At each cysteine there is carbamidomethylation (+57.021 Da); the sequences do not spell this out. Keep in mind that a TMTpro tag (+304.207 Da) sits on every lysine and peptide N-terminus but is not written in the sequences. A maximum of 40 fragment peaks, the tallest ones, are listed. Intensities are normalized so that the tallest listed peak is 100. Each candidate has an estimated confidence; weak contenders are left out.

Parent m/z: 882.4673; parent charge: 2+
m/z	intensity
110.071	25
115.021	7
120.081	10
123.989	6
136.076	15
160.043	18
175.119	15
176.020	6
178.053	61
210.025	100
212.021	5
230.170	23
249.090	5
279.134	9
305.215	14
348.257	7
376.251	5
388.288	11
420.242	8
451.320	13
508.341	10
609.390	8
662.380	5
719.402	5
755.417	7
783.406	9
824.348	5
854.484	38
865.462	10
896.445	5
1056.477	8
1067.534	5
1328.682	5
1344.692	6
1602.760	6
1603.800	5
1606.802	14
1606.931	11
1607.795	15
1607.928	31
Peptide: DQGSGFCVTGK, 90%
Modifications: only the fixed ones
Molecular formula: C63[13C]14H124N16[15N]4O24S
Monoisotopic mass: 1762.9169 Da
Precursor error: +1.8 ppm
Matched intensity: 15%
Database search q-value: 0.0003
Protein match: HBS1-like protein (Hbs1l, Q69ZS7)
Residues: 496-506
Protein's organism: Mus musculus
Peak annotations: 120.081 (imm F) | 305.215 (whole tag) | 420.242 (b1) | 451.320 (y1) | 508.341 (y2) | 609.390 (y3) | 896.445 (b6) | 1056.477 (b7) | 1344.692 (y10)

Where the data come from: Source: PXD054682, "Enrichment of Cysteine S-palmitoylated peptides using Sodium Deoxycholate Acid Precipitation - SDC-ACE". The study's record names Acyrthosiphon pisum and Mus musculus. Sample details: material: tissue membrane protein fraction (pooled TMT mix of six tissues); tmt channels: kidney, heart, brain, liver, brown adipose tissue, white adipose tissue (2 replicates each), tissue mixture; extract: SDC-ACE enriched de-palmitoylated peptides; method: TMTpro labelling, high pH RP fractionation, Orbitrap Exploris 480, HCD; fraction: high pH fraction 05. The sample was digested using trypsin. How were the ions fragmented? By HCD.